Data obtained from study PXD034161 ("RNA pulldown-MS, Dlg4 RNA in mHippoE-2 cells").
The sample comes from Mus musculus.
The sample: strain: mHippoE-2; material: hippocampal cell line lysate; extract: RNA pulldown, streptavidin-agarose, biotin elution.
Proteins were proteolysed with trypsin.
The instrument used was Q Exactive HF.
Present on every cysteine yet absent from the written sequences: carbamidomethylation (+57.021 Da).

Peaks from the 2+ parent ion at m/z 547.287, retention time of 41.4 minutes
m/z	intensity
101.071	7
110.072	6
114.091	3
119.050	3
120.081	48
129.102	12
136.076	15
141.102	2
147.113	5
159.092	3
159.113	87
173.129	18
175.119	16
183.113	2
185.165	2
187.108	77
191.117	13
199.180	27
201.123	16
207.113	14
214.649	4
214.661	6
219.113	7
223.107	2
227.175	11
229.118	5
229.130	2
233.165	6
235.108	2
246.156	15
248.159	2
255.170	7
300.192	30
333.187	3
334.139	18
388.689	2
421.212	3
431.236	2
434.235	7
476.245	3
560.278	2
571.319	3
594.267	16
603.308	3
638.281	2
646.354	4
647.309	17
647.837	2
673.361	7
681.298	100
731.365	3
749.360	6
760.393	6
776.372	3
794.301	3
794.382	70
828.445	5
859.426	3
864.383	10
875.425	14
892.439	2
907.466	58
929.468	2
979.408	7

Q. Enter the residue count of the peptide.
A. Peptide length = 10 residues.

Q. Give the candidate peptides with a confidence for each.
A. {"SVLLSCTGTR": 0.99}

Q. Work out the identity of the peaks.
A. 681.298 y6 | 159.113 a2 | 187.108 b2 | 794.382 y7 | 907.466 y8 | 300.192 b3 | 199.180 LL-CO internal | 173.129 LS-CO internal | 175.119 y1 | 201.123 LS internal | 594.267 y5 | 227.175 LL internal | 434.235 y4 | 333.187 y3 | 776.372 y7-H2O | 183.113 LS-H2O internal | 388.689 y7-H2O²⁺
Likely co-fragmented peptide: FADLSEAANR, charge 2, m/z 547.27; its peaks: 219.113 b2 | 334.139 b3 | 431.236 y4 | 560.278 y5 | 647.309 y6 | 760.393 y7 | 875.425 y8